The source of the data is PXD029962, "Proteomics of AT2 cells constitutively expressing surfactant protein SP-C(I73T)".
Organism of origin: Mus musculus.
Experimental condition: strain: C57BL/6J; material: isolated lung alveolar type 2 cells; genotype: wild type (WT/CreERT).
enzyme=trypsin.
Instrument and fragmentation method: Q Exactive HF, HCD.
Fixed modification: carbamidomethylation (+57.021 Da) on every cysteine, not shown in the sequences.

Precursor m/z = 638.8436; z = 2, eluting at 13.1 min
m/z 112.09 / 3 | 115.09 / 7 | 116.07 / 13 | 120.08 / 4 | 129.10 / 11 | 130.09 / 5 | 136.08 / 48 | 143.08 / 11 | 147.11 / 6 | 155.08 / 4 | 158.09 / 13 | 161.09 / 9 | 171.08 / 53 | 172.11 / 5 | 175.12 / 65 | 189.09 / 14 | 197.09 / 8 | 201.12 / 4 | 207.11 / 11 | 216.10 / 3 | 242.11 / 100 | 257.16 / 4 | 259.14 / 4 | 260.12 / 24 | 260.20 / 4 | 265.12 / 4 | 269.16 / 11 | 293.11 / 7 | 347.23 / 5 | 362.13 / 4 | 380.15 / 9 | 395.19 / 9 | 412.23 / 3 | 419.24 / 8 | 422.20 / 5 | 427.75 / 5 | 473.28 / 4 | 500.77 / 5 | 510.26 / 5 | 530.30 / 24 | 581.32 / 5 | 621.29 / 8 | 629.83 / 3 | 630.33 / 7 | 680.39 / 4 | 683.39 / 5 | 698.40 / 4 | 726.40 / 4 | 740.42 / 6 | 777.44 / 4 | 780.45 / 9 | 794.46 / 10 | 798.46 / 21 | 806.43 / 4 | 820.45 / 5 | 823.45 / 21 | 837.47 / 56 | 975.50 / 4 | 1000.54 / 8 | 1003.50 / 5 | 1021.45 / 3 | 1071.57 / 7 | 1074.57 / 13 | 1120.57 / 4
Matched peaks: 175.12 y1; 473.28 y4; 530.30 y5; 427.75 y8(2+); 189.09 b2; 260.12 b3; 1003.50 b10; 158.09 y1-NH3; 257.16 y2-NH3; 683.39 y6-NH3; 740.42 y7-NH3; 837.47 y8-NH3; 419.24 y8-NH3(2+); 1000.54 y9-NH3; 500.77 y9-NH3(2+); 1071.57 y10-NH3; 171.08 b2-H2O; 242.11 b3-H2O; 161.09 a2; 975.50 a10; 629.83 precursor-H2O(2+); 630.33 precursor-NH3(2+); 155.08 internal-PG; 581.32 internal-PGR[Methyl]GAQ; 112.09 immonium R-NH3; 136.08 immonium Y
Leading candidate: STAYPGR[Methyl]GAQVR
Estimated probability: 90%
Theoretical neutral mass: 1275.6684 Da
Error: +3.3 ppm
Matched intensity: 64%
Precursor neutral mass: 1275.673 Da
Residues the ladder does not order: S1-T2, P5-R7, A9-Q10